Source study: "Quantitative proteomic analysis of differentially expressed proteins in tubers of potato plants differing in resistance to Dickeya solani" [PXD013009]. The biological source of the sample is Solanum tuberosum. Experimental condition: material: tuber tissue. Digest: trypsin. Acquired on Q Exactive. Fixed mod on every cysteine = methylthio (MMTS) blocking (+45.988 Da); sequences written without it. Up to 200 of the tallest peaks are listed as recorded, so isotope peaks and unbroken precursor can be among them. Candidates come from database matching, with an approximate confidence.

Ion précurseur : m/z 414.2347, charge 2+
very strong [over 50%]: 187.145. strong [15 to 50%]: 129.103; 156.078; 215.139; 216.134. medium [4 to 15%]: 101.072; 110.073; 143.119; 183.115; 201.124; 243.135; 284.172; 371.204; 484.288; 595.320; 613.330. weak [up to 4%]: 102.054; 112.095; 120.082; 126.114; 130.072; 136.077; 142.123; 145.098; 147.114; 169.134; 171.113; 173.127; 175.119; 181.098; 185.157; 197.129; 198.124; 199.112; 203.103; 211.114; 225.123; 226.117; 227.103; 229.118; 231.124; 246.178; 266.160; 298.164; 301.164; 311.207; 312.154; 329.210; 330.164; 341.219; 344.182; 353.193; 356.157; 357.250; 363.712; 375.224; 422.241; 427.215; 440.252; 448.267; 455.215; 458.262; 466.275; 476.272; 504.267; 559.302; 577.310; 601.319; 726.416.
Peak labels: 147.114: y1 +K, 284.172: y2 +H, 371.204: y3 +S, 484.288: y4 +L, 613.330: y5 +E, 215.139: b2 +IT, 344.182: b3 +E, 129.103: y1-H2O, 266.160: y2-H2O, 353.193: y3-H2O, 466.275: y4-H2O, 595.320: y5-H2O, 298.164: y5-H2O 2+, 197.129: b2-H2O, 187.145: a2, 173.127: internal-LS-CO, 183.115: internal-LS-H2O, 201.124: internal-LS, 225.123: internal-EL-H2O, 243.135: internal-EL, 312.154: internal-ELS-H2O, 330.164: internal-ELS, 102.054: imm E, 110.073: imm H
Sequences that fit: {"ITELSHK": "fair", "TIELSHK": "speculative"}
Observed mass: 826.455 Da